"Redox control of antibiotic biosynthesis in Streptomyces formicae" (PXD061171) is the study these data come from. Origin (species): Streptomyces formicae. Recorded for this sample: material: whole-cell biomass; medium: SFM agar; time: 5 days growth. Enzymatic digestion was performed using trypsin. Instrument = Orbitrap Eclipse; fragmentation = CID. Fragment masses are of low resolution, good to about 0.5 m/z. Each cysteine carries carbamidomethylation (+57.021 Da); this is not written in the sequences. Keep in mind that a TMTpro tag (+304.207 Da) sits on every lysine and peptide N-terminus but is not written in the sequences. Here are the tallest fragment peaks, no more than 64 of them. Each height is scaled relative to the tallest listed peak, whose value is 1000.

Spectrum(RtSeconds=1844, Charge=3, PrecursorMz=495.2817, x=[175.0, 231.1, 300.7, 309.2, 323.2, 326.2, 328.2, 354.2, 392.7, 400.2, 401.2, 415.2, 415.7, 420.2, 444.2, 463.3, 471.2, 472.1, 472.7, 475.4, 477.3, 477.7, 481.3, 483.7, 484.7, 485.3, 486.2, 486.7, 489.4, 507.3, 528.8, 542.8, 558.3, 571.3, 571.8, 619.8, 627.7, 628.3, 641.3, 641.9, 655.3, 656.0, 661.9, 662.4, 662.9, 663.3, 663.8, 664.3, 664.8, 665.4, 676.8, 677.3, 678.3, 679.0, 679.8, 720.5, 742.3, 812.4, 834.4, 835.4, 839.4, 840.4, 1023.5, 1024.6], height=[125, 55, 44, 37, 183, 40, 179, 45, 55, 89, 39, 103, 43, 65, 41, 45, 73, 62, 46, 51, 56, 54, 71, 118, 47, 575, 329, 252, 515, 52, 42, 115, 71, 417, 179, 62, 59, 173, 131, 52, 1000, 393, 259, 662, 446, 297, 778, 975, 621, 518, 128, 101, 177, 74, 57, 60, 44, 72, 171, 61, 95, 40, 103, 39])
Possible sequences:
#1 RPSPSPSAGPAR | 99%
PTMs: only the fixed ones; Chemical formula: C57[13C]7H107N19[15N]2O19; Theoretical neutral mass: 1482.8228 Da; Mass error: +0.3 ppm; Explained intensity: 30%; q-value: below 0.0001; Residues whose order the peaks leave open: P2-S3, P4-S5, P6-S7
Assigned peaks: 655.3 y7 or b11^2, 489.4 prec-18^3, 571.3 b9^2, 323.2 b3^2, 328.2 y7^2, 628.3 b3-17, 175.0 y1, 542.8 b8^2, 415.2 b5^2, 1023.5 y11, 839.4 y9, 400.2 y4, 471.2 y5, 812.4 b5-17, 420.2 y9^2, 619.8 b10^2, 507.3 b7^2, 840.4 y9 13C, 326.2 y3-17, 1024.6 y11 13C